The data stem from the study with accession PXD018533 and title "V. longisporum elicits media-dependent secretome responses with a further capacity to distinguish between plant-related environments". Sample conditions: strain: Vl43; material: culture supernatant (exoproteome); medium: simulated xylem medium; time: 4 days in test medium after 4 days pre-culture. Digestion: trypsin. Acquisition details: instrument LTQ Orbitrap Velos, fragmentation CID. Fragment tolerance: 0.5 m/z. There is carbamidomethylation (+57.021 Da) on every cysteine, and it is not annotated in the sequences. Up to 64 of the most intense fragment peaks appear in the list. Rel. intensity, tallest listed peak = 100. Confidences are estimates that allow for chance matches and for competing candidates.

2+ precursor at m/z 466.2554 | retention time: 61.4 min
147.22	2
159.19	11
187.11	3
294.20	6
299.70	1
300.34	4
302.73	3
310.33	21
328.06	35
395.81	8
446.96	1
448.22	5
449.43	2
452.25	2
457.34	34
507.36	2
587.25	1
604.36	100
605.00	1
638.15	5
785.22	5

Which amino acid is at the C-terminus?
Lysine, written K.

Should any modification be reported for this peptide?
Yes, modified as follows: formylation on the N-terminus.

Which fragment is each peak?
y1+ +K: 147.22
y2+ +F: 294.20
y5+ +PNV: 604.36
y5++: 302.73
y6++ +W: 395.81
b2+ +(+27.99)-LW: 328.06
b5+ +PNV: 638.15
b6+ +F: 785.22
b2-H2O+: 310.33
a2+: 300.34
precursor-H2O++: 457.34
W immonium: 159.19

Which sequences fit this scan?
- (+27.99)-LWPNVFK (prob. 0.85)

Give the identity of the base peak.
Peak m/z 604.36 -> y5+: the last 5 residues (PNVFK), charge 1+.

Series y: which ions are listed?
y1, y2, y5 and y6.